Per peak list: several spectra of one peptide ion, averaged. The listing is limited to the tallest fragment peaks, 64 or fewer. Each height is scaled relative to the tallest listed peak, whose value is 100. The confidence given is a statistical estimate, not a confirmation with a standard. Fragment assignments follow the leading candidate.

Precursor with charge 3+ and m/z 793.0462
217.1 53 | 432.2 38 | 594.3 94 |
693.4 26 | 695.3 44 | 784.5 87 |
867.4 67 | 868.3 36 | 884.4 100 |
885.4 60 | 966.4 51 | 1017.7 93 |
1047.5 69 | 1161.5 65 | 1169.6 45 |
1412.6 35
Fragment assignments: 884.4 -> y(7), 1047.5 -> y(8) +Y, 1161.5 -> y(9) +N, 784.5 -> y(13)++, 1017.7 -> y(17)++, 594.3 -> b(5), 695.3 -> b(6) +T, 867.4 -> b(8) +DG, 966.4 -> b(9) +V, 217.1 -> a(2), 868.3 -> b(8) isotope, 885.4 -> y(7) isotope
Potential peptides:
* DEVHLTDGVSYNYNC[Carbamidomethyl]RPIPK (prob. 0.90)
Theoretical neutral mass: 2376.1168 Da | Matched intensity: 85% | Bonds covered: 9 of 19 | Residues the ladder does not order: D1-V3, H4-L5, S10-Y11, N14-K20

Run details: Taxonomy: Zea mays. Fragment ions were generated by HCD. Fragments were measured at unit resolution, so match them within 0.5 m/z.